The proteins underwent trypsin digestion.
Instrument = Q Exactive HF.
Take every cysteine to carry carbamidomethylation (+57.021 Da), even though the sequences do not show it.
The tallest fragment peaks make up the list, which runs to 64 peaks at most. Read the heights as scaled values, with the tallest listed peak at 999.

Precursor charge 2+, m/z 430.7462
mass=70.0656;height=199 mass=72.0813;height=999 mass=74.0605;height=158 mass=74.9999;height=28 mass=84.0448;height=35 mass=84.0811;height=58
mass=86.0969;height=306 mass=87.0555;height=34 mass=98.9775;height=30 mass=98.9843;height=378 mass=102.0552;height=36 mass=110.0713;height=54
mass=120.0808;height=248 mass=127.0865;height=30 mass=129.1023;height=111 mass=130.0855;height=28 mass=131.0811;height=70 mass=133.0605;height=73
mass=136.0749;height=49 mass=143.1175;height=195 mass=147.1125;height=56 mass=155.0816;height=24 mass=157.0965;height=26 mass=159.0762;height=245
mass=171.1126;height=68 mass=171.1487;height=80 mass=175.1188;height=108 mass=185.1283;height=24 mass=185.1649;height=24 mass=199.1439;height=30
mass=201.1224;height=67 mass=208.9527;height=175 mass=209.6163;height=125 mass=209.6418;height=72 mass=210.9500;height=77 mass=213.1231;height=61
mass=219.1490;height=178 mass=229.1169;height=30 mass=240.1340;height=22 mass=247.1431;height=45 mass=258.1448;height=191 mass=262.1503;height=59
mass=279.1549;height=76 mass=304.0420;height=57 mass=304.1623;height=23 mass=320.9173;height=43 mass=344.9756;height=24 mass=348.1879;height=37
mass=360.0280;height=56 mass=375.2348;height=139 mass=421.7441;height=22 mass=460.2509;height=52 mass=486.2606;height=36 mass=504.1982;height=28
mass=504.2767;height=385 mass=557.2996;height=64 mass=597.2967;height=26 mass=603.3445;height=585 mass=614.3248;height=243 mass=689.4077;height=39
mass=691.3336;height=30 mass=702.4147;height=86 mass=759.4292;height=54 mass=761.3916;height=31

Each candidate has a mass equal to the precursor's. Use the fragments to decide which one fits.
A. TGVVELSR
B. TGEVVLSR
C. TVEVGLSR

A. In terms of matched b and y ions, the counts are 10 for A, 7 for B and 6 for C.

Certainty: 99%
Identified fragments:
175.12: y1
262.15: y2
375.23: y3
504.28: y4
603.34: y5
702.41: y6
759.43: y7
159.08: b2
258.14: b3
486.26: b5
240.13: b3-H2O
74.06: a1
131.08: a2
421.74: p-H2O²⁺
129.10: int GV-CO
157.10: int GV
171.15: int VV-CO
199.14: int VV
201.12: int LS
229.12: int VE
72.08: imm(V)
84.04: imm(E-H2O)
86.10: imm(L/I)
102.06: imm(E)
Probably co-isolated: VFGPGVER [z=2] - b2 247.14, y2 304.16, y4 460.25, y5 557.30, y6 614.32, y7 761.39